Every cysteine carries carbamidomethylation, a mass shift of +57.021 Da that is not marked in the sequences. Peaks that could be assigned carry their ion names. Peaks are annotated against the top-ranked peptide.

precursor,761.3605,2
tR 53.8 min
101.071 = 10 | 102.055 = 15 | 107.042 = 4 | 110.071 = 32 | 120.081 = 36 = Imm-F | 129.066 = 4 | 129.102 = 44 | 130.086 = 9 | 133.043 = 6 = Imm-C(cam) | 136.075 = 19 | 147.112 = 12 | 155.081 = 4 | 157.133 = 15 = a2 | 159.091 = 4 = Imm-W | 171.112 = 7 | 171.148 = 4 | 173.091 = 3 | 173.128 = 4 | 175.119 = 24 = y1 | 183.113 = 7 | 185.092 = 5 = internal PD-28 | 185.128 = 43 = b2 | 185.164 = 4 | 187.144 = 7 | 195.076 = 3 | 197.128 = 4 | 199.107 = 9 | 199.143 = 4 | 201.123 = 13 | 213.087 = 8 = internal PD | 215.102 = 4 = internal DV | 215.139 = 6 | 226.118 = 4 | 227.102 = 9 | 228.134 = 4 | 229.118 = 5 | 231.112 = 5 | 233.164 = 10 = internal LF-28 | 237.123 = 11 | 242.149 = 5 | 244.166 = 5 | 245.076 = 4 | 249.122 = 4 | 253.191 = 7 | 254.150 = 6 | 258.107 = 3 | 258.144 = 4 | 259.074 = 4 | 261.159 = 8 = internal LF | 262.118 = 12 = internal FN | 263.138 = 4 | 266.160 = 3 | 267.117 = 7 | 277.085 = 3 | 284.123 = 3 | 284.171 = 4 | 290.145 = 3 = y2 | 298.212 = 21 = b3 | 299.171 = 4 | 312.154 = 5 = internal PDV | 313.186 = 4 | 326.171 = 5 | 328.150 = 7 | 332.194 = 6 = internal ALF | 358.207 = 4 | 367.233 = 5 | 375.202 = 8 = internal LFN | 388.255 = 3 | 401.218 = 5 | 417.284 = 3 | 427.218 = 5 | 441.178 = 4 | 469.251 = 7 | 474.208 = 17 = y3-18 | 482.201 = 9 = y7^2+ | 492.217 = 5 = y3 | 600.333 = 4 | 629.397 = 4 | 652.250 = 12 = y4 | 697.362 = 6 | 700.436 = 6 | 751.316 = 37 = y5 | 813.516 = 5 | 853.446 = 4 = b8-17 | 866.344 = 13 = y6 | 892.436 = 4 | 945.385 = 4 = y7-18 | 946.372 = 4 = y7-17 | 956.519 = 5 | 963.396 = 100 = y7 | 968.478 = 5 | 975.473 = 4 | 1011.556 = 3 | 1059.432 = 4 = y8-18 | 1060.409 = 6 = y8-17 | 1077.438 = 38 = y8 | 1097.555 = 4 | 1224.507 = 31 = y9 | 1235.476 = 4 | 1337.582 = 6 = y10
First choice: LALFNPDVCW[Oxidation]DR [90%]
Formula: C68H100N18O20S | Explained intensity: 53% | Bonds covered: 10 of 11 | From protein: Cytochrome c oxidase subunit NDUFA4 (NDUFA4, O00483) | Location: 36-47 | Taxon: Homo sapiens | Measured neutral mass: 1520.706 Da | Stretches of unproven order: L1-A2

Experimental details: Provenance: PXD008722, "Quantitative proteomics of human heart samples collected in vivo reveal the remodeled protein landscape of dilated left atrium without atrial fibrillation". Species sampled: Homo sapiens. Sample conditions: material: right atrium biopsy; clinical group: mitral valve regurgitation; fraction: 3. The digestion used trypsin. The measurements used Q Exactive as the mass spectrometer and HCD for fragmentation.